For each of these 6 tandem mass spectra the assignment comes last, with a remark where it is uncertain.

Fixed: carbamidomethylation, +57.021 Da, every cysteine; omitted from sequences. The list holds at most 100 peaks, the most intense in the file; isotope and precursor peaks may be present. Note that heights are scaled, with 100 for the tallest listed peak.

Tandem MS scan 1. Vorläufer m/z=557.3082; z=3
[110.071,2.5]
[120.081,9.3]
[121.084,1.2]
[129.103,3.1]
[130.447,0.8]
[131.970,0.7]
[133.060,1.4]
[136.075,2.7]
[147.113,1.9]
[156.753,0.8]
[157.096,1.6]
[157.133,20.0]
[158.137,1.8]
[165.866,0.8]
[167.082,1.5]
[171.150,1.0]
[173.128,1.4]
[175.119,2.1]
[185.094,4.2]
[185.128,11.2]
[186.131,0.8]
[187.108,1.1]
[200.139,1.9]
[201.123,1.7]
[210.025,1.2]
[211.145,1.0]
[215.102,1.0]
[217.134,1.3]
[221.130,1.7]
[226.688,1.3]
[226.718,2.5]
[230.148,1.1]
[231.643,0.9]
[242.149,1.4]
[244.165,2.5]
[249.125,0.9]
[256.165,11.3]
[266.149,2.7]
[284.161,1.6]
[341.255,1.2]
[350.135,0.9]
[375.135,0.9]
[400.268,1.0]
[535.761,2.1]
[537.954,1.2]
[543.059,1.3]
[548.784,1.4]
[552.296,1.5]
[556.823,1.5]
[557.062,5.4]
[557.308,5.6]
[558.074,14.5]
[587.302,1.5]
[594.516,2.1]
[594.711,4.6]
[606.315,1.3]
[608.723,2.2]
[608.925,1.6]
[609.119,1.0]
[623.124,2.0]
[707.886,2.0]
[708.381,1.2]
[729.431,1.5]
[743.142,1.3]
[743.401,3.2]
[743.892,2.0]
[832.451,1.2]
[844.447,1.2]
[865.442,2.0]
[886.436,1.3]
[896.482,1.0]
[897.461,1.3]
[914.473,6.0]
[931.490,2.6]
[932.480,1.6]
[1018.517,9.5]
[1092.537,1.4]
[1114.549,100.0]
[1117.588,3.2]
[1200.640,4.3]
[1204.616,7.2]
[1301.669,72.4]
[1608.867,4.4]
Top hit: LAALTAGGRVEWAQAR (confidence 90%)
Species: Homo sapiens
What each peak is: a2+ (157.133), a2+ isotope (158.137), y1+ (175.119), b2+ (185.128), b2+ isotope (186.131), b3+ (256.165), parent+++ (557.308), y13++ (707.886), y13++ isotope (708.381), y14++ (743.401), y12+ (1301.669)

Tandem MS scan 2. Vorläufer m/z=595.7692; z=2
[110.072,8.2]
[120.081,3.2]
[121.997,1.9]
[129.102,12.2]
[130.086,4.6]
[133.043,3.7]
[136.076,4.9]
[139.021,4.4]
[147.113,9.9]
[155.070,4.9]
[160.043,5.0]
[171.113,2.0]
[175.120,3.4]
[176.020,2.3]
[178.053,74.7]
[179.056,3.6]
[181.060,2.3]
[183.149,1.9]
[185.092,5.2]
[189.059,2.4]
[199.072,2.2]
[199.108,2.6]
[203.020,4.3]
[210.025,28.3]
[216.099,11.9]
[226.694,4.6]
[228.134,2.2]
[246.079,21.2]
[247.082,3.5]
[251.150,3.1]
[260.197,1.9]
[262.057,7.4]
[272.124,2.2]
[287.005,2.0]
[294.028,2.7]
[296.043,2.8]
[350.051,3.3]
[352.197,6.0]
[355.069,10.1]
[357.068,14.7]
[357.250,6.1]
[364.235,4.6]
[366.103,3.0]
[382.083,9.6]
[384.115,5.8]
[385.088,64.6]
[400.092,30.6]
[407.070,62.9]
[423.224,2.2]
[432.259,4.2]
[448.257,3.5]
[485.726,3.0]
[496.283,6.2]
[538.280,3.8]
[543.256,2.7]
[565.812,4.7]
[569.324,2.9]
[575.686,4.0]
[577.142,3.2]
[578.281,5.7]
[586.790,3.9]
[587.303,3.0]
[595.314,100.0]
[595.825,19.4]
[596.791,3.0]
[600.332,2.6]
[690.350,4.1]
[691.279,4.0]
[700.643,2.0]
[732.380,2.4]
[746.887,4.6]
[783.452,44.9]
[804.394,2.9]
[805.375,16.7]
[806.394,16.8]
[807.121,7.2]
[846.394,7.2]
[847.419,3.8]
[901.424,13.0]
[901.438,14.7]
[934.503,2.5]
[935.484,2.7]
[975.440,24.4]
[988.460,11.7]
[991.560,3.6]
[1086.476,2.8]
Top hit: SQEDMNEPLK (confidence 90%)
Species: Homo sapiens
What each peak is: y1-H2O+ (129.102), y1-NH3+ (130.086), y1+ (147.113), b2-NH3+ (199.072), b2+ (216.099), y2+ (260.197), y3+ (357.250), y9-H2O++ (543.256), y5+ (600.332), y7+ (846.394), y8+ (975.440), y9-NH3+ (1086.476)

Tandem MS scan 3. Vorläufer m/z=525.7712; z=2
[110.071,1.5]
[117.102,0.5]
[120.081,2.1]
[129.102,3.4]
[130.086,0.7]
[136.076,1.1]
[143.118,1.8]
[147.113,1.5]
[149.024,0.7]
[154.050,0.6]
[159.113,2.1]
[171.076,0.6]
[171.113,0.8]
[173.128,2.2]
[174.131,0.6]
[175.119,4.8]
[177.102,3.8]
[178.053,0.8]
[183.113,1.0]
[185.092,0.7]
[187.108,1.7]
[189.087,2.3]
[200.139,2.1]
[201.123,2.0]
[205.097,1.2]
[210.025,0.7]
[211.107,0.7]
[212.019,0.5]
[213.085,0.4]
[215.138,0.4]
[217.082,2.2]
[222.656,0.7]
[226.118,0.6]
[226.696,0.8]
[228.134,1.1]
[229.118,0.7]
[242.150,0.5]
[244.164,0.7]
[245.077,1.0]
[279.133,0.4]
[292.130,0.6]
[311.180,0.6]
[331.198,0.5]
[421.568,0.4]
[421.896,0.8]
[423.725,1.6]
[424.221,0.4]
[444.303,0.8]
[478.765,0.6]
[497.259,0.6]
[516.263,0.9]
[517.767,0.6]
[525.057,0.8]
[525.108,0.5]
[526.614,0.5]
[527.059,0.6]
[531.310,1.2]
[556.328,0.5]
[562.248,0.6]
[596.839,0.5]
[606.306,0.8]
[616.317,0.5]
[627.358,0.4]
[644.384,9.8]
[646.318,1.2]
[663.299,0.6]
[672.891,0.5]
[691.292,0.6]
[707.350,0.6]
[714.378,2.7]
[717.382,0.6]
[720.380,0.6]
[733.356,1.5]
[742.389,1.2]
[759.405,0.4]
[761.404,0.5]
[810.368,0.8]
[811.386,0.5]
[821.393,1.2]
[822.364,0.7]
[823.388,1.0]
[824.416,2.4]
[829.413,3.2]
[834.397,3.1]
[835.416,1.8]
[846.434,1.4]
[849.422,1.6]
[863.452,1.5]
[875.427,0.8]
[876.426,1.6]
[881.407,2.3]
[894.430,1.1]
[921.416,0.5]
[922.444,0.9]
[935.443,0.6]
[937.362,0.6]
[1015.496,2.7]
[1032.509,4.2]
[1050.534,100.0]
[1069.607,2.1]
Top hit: GFSDAEIRR (confidence 90%)
Species: Homo sapiens
What each peak is: imm F (120.081), y1+ (175.119), a2+ (177.102), b2+ (205.097), b3+ (292.130), y7++ (423.725), y3+ (444.303), y8++ (497.259), y5-NH3+ (627.358), y5+ (644.384), y6-NH3+ (742.389), y6+ (759.405), y7-NH3+ (829.413), b8+ (876.426), parent+ (1050.534)

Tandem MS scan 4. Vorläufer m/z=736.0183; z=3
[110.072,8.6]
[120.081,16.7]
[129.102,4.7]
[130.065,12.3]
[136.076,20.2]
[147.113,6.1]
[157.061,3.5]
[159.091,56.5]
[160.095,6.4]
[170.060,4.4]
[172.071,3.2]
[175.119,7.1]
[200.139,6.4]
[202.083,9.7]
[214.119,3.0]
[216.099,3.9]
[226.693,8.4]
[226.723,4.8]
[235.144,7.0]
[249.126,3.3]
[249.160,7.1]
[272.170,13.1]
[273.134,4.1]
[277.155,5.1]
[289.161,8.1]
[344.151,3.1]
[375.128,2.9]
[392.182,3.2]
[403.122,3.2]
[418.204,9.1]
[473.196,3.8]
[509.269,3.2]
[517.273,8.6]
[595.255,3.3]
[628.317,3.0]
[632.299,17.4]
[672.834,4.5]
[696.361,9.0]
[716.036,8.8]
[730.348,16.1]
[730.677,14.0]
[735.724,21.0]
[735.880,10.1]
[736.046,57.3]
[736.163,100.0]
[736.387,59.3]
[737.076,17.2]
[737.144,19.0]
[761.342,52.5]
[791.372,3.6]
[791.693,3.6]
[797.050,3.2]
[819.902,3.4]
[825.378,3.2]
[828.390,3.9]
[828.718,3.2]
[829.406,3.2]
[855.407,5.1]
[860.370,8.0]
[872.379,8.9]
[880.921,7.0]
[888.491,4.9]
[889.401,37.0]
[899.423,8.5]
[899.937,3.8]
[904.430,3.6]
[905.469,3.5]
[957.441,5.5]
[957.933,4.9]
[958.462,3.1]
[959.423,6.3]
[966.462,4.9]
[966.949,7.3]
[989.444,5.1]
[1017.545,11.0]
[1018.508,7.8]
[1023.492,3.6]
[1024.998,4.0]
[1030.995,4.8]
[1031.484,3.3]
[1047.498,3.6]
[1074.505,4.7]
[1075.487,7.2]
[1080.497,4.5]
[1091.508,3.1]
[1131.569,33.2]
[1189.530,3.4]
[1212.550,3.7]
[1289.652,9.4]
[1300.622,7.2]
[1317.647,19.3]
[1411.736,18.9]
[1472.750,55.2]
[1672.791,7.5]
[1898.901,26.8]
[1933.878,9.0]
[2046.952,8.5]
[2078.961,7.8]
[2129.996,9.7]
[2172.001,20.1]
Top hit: LLTSGCQEGEHKACFAELR (confidence 70%)
What each peak is: imm H (110.072), imm F (120.081), y1+ (175.119), b6+ (632.299), parent-NH3+++ (730.348), parent-NH3+++ isotope (730.677), b8-NH3+ (872.379), b8+ (889.401), b10+ (1075.487), y9+ (1131.569), b11+ (1212.550), y11-NH3+ (1300.622), y11+ (1317.647)

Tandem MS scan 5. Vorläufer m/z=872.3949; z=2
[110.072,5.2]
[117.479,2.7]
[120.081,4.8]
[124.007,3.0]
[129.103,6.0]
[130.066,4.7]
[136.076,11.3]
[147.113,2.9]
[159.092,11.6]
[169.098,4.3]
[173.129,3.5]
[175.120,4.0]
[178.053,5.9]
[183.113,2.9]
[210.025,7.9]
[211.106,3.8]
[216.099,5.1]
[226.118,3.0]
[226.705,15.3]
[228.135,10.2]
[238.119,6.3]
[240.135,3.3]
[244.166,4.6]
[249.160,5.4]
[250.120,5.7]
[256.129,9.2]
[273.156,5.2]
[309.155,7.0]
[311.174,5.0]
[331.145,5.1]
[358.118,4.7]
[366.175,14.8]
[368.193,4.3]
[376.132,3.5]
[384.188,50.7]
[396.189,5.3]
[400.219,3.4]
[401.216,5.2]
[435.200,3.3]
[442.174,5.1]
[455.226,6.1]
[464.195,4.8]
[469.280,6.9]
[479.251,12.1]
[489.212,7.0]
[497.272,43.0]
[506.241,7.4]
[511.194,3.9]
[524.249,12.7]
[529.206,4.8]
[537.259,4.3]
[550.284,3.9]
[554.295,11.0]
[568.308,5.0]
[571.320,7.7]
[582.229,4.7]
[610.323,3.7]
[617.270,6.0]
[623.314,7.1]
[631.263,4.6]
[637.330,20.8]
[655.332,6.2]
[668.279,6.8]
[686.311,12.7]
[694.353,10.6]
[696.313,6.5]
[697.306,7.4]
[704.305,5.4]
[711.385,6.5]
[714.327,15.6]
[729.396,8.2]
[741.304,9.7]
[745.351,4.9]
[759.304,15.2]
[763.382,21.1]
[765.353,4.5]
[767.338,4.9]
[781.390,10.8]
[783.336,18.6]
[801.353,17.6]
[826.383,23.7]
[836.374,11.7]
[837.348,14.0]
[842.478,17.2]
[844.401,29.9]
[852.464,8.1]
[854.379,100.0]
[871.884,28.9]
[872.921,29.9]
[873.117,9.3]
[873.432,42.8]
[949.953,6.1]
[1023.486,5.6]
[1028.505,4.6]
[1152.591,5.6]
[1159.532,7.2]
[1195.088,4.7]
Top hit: no confident match

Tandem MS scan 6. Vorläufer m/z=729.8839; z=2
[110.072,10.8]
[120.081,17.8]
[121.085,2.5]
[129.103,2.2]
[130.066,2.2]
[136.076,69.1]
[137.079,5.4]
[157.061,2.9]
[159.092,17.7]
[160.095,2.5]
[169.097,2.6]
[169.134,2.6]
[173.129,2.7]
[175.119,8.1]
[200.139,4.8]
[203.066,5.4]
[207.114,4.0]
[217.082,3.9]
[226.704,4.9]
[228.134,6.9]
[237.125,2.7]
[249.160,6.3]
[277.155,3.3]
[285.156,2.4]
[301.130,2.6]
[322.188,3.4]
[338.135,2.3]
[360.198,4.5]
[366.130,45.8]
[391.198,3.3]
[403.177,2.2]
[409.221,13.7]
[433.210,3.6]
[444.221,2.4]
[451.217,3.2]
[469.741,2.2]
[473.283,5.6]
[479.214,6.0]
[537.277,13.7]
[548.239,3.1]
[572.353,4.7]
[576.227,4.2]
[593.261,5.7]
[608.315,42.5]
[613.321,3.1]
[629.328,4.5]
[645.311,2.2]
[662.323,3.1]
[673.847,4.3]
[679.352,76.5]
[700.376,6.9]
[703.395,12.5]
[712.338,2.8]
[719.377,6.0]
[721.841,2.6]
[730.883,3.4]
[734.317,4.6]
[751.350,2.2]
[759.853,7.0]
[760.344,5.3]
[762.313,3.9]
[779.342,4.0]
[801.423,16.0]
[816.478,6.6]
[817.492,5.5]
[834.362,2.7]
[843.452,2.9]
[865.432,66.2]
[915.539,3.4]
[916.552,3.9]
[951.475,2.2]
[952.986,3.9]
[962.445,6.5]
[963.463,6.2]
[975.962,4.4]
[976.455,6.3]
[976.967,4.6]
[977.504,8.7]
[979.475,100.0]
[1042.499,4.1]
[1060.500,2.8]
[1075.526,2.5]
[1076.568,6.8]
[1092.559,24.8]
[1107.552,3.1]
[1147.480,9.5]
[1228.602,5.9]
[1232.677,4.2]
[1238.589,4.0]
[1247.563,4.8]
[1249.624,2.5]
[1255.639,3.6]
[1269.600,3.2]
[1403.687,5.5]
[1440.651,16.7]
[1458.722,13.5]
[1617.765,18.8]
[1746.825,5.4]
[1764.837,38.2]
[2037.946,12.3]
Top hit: unknown

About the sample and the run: The sample analysed here came from Homo sapiens. Proteins were cut into peptides with trypsin. The experiment used Orbitrap Exploris 480 as its mass spectrometer. The software merged each recognised isotope cluster into one peak at charge 1.